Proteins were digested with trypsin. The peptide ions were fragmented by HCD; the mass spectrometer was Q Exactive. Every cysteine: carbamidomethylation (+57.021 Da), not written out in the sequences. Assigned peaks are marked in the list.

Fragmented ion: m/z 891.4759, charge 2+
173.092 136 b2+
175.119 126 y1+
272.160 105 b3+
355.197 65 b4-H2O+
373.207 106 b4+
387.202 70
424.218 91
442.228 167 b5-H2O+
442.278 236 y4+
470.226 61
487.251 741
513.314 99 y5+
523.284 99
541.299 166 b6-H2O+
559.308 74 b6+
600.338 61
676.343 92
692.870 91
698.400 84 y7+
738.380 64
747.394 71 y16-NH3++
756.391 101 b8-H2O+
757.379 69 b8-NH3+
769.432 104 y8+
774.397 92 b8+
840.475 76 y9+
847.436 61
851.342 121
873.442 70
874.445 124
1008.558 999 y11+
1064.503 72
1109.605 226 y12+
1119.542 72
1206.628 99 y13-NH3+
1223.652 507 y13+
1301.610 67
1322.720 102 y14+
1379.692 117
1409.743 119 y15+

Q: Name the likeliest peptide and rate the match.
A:
  TAVTSVNTPAAANAAPVAR - 99%

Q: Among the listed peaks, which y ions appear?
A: y1, y4, y5, y7, y8, y9, y11, y12, y13, y14 and y15.

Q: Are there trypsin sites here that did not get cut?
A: Zero.

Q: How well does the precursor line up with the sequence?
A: -3.3 ppm, based on a calculated m/z of 891.4789.

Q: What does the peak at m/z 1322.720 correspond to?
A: Ion y14+ is the peak at m/z 1322.720: the last 14 residues (VNTPAAANAAPVAR), charge 1+.